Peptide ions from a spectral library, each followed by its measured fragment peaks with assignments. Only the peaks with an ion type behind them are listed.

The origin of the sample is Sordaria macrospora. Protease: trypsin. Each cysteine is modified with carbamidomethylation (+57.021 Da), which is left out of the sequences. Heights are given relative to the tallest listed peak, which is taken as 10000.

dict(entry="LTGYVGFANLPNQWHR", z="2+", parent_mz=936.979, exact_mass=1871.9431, ions=[(136.073, 1522, "Imm-Y"), (175.119, 1954, "y1"), (187.143, 529, "a2"), (215.139, 1318, "b2"), (254.150, 1615, "b3-H2O"), (272.159, 508, "b3"), (312.176, 1004, "y2"), (322.141, 1688, "internal-TGY"), (407.228, 2725, "a4"), (421.207, 976, "internal-TGYV"), (435.223, 962, "b4"), (498.263, 1013, "y3"), (720.365, 393, "b7-H2O"), (837.410, 10000, "y6"), (1047.507, 452, "y8-NH3"), (1064.537, 3313, "y8"), (1135.574, 3965, "y9"), (1282.630, 1210, "y10"), (1339.663, 6587, "y11"), (1340.666, 7435, "y11 iso1")])
ID confidence: almost certain, 99%

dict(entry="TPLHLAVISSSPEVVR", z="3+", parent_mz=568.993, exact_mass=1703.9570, ions=[(175.119, 850, "y1"), (185.165, 991, "internal-VI-CO"), (199.108, 312, "b2"), (201.123, 273, "internal-IS"), (213.159, 444, "internal-VI"), (227.102, 518, "internal-PE"), (251.150, 324, "internal-LH"), (274.186, 265, "y2"), (317.190, 298, "b6(2+)"), (326.170, 368, "internal-PEV"), (334.688, 275, "y6-H2O(2+)"), (343.694, 352, "y6(2+)"), (348.202, 251, "internal-PLH"), (366.724, 331, "b7(2+)"), (373.255, 1082, "y3"), (421.254, 326, "a4"), (449.251, 540, "b4"), (461.285, 300, "internal-PLHL"), (502.299, 1265, "y4"), (532.324, 673, "internal-PLHLA"), (534.340, 325, "a5"), (544.323, 234, "b5-H2O"), (562.334, 924, "b5"), (582.325, 257, "y5-NH3"), (599.351, 10000, "y5"), (605.379, 229, "a6"), (615.364, 515, "b6-H2O"), (631.392, 795, "internal-PLHLAV"), (633.373, 2993, "b6"), (686.381, 1908, "y6"), (704.448, 590, "a7"), (714.431, 767, "b7-H2O"), (732.439, 5996, "b7"), (773.414, 2913, "y7"), (842.440, 431, "y8-H2O"), (845.523, 1195, "b8"), (860.446, 6265, "y8"), (914.547, 296, "b9-H2O"), (932.558, 259, "b9"), (973.528, 706, "y9")])
ID confidence: almost certain, 99%